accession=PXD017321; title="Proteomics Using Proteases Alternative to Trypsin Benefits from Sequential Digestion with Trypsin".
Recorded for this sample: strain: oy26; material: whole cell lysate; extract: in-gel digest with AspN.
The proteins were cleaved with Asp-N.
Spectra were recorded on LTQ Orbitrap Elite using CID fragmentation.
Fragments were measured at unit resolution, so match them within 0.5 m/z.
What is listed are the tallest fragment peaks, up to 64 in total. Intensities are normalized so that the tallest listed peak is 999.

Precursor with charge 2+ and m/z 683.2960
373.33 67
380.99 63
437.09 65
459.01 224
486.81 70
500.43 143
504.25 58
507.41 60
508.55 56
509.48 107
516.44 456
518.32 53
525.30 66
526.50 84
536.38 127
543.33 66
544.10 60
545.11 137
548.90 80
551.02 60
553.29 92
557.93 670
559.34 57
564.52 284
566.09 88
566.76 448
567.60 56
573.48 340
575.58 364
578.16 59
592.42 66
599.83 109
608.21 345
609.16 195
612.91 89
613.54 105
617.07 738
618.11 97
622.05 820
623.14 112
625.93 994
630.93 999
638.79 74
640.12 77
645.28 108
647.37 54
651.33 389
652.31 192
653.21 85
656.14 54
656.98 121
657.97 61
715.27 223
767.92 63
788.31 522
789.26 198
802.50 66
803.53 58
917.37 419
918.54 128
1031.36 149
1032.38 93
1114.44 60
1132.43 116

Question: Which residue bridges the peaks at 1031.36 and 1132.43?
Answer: Here the gap is 101.07, a match for threonine (T) with its residue mass of 101.05.

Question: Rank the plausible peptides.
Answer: DTRMFHENTQS, 99%

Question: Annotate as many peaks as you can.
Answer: b4 = 504.25, b8++ = 516.44, y9++ = 575.58, y5 = 578.16, y10++ = 625.93, b10++ = 630.93, b5 = 651.33, b5 isotope = 652.31, y6 = 715.27, b6 = 788.31, b6 isotope = 789.26, b7 = 917.37, b7 isotope = 918.54, b8 = 1031.36, b8 isotope = 1032.38, b9-H2O = 1114.44, b9 = 1132.43

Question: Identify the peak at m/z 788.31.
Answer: You are looking at b6 at m/z 788.31, which corresponds to the first 6 residues (DTRMFH), charge 1+.